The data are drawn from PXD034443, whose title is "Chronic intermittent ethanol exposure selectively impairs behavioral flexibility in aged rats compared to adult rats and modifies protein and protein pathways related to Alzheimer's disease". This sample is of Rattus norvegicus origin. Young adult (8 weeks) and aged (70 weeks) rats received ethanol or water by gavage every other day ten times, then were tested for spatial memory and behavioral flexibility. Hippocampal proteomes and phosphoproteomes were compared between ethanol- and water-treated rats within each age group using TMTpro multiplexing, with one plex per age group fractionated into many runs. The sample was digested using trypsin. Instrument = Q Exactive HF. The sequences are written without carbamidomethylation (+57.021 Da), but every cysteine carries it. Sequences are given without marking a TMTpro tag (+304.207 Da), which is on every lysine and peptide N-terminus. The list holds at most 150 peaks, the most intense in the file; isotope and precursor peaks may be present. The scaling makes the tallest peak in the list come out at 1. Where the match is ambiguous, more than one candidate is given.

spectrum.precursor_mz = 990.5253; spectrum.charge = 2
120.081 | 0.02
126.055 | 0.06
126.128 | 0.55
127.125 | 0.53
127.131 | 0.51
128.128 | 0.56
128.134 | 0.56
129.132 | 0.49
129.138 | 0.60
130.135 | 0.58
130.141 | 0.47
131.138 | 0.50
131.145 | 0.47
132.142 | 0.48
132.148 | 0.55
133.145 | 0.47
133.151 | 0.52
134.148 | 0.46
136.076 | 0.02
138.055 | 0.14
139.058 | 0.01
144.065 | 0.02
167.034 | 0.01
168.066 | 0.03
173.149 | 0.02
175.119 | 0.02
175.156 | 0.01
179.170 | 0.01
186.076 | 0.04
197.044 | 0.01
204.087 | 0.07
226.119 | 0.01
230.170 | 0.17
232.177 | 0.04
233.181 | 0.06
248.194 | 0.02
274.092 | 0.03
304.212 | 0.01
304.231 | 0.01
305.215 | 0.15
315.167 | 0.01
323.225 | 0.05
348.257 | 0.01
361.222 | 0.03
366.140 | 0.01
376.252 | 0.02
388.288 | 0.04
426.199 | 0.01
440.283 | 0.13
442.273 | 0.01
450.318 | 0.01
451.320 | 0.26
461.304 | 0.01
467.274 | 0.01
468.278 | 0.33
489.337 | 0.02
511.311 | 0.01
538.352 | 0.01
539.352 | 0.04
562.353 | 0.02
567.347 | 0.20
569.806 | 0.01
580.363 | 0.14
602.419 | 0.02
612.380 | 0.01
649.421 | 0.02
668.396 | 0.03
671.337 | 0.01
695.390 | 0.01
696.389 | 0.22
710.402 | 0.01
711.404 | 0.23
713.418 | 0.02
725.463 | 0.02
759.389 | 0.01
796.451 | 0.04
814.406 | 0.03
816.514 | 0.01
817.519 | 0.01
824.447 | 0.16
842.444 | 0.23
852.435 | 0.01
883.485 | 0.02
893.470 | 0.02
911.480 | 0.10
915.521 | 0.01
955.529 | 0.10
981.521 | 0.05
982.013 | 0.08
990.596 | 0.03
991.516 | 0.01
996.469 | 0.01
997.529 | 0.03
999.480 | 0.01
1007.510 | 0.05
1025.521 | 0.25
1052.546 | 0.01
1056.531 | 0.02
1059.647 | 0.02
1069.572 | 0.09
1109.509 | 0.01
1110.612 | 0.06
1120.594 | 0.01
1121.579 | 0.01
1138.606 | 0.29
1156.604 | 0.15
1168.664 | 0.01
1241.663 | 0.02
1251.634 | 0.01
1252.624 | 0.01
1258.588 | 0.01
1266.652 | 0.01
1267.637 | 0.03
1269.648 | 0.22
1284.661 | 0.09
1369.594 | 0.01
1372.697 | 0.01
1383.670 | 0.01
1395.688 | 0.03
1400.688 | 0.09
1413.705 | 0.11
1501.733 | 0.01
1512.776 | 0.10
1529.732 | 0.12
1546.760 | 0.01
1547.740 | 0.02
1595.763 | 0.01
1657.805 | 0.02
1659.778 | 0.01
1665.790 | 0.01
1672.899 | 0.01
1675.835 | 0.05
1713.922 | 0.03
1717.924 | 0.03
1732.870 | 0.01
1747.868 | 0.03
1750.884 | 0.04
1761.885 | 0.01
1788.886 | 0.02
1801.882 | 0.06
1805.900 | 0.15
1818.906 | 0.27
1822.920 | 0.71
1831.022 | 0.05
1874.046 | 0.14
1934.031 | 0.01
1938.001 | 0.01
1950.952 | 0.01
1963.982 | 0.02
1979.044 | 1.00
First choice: YVEQSNLMMEK
Confidence: almost certain
Mods: only the fixed ones
Formula: C74[13C]14H144N16[15N]4O26S2
Bond coverage: 10 of 10
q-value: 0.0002
From protein: peptidylprolyl isomerase (Fkbp15, A0A8I6A7U0)
Position in protein: 605-615
Species: Rattus norvegicus
Residues the ladder does not order: none
Fragment assignments:
451.320: y1
580.363: y2
711.404: y3
842.444: y4
955.529: y5
1069.572: y6
1156.604: y7
1284.661: y8
1413.705: y9
1512.776: y10
468.278: b1
567.347: b2
696.389: b3
824.447: b4
911.480: b5
1025.521: b6
1138.606: b7
1269.648: b8
1400.688: b9
1529.732: b10
562.353: y2-H2O
1052.546: y6-NH3
569.806: y7-H2O^2
1266.652: y8-H2O
1267.637: y8-NH3
1395.688: y9-H2O
893.470: b5-H2O
1007.510: b6-H2O
1120.594: b7-H2O
1121.579: b7-NH3
1251.634: b8-H2O
1252.624: b8-NH3
1383.670: b9-NH3
440.283: a1
539.352: a2
668.396: a3
796.451: a4
883.485: a5
997.529: a6
1110.612: a7
1372.697: a9
1501.733: a10
981.521: precursor-H2O^2
982.013: precursor-NH3^2
315.167: int. SNL
136.076: imm Y
305.215: cleaved tag
126.128: reporter ion
127.125: reporter ion
127.131: reporter ion
128.128: reporter ion
128.134: reporter ion
129.132: reporter ion
129.138: reporter ion
130.135: reporter ion
130.141: reporter ion
131.138: reporter ion
131.145: reporter ion
132.142: reporter ion
132.148: reporter ion
133.145: reporter ion
133.151: reporter ion
134.148: reporter ion